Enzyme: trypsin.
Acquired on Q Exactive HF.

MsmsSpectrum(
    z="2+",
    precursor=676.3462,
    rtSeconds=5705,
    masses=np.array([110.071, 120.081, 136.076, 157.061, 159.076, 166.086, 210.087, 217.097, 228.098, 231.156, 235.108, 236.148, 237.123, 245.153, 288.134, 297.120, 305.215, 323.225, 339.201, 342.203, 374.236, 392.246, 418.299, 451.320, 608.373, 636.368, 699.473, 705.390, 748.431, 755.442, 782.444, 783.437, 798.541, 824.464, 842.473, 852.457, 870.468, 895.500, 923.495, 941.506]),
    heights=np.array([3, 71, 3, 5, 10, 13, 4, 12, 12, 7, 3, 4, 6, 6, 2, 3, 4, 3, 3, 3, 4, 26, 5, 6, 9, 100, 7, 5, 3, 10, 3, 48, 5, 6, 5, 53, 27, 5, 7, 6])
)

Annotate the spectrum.
166.086 (y1 +F), 237.123 (y2 +A), 392.246 (b1 +[TMTpro]-S), 636.368 (b3 +PF), 783.437 (b4 +F), 870.468 (b5 +S), 941.506 (b6 +A), 852.457 (b5-H2O), 923.495 (b6-H2O), 608.373 (a3), 755.442 (a4), 842.473 (a5), 159.076 (int SA), 217.097 (int FS-H2O), 235.108 (int FS), 120.081 (immonium F), 305.215 (intact tag)

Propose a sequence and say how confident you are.
[TMTpro]-SPFFSASSAF
Probability correct: 0.99